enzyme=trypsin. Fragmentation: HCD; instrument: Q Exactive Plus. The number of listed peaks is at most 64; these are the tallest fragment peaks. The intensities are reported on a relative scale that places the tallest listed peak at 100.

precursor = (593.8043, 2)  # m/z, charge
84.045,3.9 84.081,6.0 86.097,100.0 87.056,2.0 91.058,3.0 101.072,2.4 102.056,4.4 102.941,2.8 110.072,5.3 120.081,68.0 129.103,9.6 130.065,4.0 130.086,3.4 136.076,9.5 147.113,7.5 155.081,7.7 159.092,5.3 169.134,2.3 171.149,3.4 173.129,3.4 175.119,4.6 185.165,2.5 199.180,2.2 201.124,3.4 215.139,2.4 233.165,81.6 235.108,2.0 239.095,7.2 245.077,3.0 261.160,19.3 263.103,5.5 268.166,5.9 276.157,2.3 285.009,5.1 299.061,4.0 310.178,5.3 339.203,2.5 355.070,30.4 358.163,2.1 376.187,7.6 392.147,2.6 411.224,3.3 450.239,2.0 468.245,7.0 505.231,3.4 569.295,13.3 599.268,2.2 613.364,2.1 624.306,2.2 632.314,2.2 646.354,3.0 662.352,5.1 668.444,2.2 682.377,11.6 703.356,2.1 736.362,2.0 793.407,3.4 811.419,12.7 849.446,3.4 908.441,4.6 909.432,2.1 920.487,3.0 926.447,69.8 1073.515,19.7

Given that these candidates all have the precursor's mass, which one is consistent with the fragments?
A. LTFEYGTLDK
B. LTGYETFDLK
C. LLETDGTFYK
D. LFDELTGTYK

LFDELTGTYK, listed as D. Match counts for b and y ions: 3 for A, 3 for B, 3 for C and 12 for D.

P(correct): 99%
Peak labels: y1 = 147.113 | y2 = 310.178 | y3 = 411.224 | y4 = 468.245 | y5 = 569.295 | y6 = 682.377 | y7 = 811.419 | y8 = 926.447 | y9 = 1073.515 | b2 = 261.160 | b3 = 376.187 | b4 = 505.231 | y1-H2O = 129.103 | y1-NH3 = 130.086 | y4-H2O = 450.239 | y7-H2O = 793.407 | y8-H2O = 908.441 | a2 = 233.165 | LT internal = 215.139 | FD-CO internal = 235.108 | DE internal = 245.077 | FD internal = 263.103 | DEL internal = 358.163 | FDE internal = 392.147 | immonium E-H2O = 84.045 | immonium K-NH3 = 84.081 | immonium L/I = 86.097 | immonium E = 102.056 | immonium F = 120.081 | immonium Y = 136.076